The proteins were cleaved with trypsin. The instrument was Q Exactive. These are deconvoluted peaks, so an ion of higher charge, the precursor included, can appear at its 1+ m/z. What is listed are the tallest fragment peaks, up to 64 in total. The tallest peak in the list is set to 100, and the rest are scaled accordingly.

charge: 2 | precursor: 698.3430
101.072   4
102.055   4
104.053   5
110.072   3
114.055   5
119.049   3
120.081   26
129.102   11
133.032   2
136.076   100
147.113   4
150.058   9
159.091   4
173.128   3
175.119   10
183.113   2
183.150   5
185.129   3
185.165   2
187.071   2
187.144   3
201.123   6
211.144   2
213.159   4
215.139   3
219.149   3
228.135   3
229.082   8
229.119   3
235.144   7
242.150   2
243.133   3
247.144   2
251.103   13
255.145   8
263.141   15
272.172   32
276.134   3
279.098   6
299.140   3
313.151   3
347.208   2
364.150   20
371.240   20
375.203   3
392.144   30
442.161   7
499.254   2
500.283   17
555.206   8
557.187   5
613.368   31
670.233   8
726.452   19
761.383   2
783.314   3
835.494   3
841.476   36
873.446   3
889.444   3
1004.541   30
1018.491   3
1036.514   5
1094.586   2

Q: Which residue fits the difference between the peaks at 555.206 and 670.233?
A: Measured gap 115.027 versus residue mass 115.027: a match to aspartate (D).

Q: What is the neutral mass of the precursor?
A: 1394.671 Da [(m/z − 1.00728) × 2].

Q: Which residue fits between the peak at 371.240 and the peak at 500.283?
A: The spacing comes out at 129.043. That corresponds to glutamate (E), residue mass 129.043.

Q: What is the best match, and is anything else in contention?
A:
- (ac)-ADYYDILEVPR (high)

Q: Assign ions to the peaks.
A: imm. E 102.055, b_1 114.055, imm. Y 136.076, y_1 175.119, DI-CO internal 201.123, LE-CO internal 215.139, b_2 229.082, DI internal 229.119, LE internal 243.133, DY-CO internal 251.103, y_2-NH3 255.145, y_2 272.172, DY internal 279.098, a_3 364.150, y_3 371.240, b_3 392.144, DYY internal 442.161, y_4 500.283, b_4 555.206, DYYD internal 557.187, y_5 613.368, b_5 670.233, y_6 726.452, b_6 783.314, y_7 841.476, y_8 1004.541

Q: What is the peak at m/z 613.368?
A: That peak, m/z 613.368, is y_5: the last 5 residues (LEVPR), charge 1+.

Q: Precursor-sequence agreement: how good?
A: A theoretical m/z of 698.3432 puts the error at -0.3 ppm.